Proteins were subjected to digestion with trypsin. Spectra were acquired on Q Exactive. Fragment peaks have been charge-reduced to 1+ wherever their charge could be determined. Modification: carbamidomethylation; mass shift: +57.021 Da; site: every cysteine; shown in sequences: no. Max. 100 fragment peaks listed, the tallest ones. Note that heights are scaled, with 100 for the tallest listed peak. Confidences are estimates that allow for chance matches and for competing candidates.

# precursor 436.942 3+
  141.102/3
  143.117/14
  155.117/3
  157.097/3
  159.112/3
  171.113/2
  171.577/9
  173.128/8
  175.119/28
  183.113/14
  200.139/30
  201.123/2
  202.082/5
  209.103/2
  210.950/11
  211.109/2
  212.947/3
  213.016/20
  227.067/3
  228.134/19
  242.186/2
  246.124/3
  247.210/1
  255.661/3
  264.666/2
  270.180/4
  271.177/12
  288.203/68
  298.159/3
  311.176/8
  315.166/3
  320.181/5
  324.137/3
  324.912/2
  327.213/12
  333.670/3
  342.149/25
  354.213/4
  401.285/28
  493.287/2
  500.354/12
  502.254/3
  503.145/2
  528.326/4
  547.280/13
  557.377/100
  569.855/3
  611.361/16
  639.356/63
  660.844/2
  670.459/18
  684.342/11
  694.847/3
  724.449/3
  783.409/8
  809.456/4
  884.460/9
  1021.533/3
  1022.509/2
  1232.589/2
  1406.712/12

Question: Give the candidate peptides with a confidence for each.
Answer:
#1 GLRPSQIGVILR (0.99)

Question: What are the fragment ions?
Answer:
- a2, 143.117
- internal GV, 157.097
- b2, 171.113
- y1, 175.119
- internal IGV, 270.180
- y2-NH3, 271.177
- y2, 288.203
- b6-H2O²⁺, 311.176
- b6²⁺, 320.181
- b3, 327.213
- y3, 401.285
- b5-H2O, 493.287
- y4, 500.354
- y5, 557.377
- y10²⁺, 569.855
- a6, 611.361
- b6, 639.356
- y6, 670.459
- b8, 809.456

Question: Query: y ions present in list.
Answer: y1, y2, y3, y4, y5, y6 and y10.

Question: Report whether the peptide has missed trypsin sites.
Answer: No missed sites.

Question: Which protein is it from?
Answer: Small ribosomal subunit protein uS15 (rps-13, P51404), residues 44 to 55.

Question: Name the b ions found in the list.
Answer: b2, b3, b6 and b8.